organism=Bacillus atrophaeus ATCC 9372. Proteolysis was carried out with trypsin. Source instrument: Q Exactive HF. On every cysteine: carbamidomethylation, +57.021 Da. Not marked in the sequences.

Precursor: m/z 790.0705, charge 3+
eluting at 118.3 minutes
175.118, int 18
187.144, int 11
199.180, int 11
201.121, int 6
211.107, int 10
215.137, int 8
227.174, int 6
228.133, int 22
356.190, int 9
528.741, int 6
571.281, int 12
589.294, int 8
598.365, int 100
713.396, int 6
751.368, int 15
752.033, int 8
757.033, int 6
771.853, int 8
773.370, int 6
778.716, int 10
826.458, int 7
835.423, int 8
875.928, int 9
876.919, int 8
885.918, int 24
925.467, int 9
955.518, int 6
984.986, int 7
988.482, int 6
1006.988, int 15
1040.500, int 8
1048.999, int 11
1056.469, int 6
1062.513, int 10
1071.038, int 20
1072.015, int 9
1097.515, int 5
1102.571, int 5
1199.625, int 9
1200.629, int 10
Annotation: {"y1": 175.118, "y5": 598.365, "y6": 713.396, "y7": 826.458, "y8": 955.518, "y9": 1102.571, "y10": 1199.625, "y15++": 875.928, "y16++": 925.467, "y17++": 1006.988, "y18++": 1071.038, "b2": 228.133, "b3": 356.190, "b9": 1056.469, "y18-NH3++": 1062.513, "b2-NH3": 211.107, "int(VT)": 201.121, "y10 13C": 1200.629}
Putative peptide: VQQYVTELGIPFEIDPNLVR plus a potassium ion in place of a proton (+37.956 Da), site not determined (confidence 90%)
Protein's organism: Bacillus atrophaeus